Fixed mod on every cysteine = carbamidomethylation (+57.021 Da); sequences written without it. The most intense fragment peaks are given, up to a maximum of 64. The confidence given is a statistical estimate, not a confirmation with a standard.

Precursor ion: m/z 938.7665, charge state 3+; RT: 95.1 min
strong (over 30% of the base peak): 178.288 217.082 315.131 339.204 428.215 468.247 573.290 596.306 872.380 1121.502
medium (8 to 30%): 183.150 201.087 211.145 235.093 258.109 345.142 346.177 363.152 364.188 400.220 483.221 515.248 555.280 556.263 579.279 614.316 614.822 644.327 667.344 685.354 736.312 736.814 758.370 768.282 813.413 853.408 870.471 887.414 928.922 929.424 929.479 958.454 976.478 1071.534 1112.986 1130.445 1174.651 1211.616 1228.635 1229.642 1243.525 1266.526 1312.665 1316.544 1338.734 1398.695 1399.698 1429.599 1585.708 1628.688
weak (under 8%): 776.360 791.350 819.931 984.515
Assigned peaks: y2 +ES at 235.093 | y3 +Q at 363.152 | y5 +PL at 573.290 | y6 +A at 644.327 | y7 +N at 758.370 | y8 +E at 887.414 | y9 +A at 958.454 | y10 +L at 1071.534 | b2 +AE at 201.087 | b3 +N at 315.131 | b4 +I at 428.215 | b5 +S at 515.248 | b6 +V at 614.316 | b7 +A at 685.354 | b8 +Q at 813.413 | b9 +Y at 976.478 | y2-H2O at 217.082 | y3-H2O at 345.142 | y5-H2O at 555.280 | y5-NH3 at 556.263 | b6-H2O at 596.306 | b7-H2O at 667.344 | a4 at 400.220 | int(PL-CO) at 183.150 | int(PL) at 211.145 | int(QE) at 258.109 | int(PLQ) at 339.204 | int(PLQE) at 468.247
Proposed sequence: AENISVAQYCQMANYLAENAPLQES
Match confidence: 0.99
Modifications: only the fixed ones
Theoretical neutral mass: 2813.2636 Da
Precursor error: +5.0 ppm
Bond coverage: 16 of 24
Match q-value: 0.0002
Neutral mass: 2813.278 Da
Residues whose order the peaks leave open: A1-E2, C10-Y15, P21-L22, E24-S25

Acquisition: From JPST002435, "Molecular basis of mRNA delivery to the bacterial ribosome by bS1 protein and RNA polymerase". Sample: Escherichia coli. Conditions of this sample: fraction: peptide SEC fraction 8. Enzyme used for proteolysis: trypsin. The fragmentation method was HCD, and the measurements were made on Orbitrap Fusion Lumos.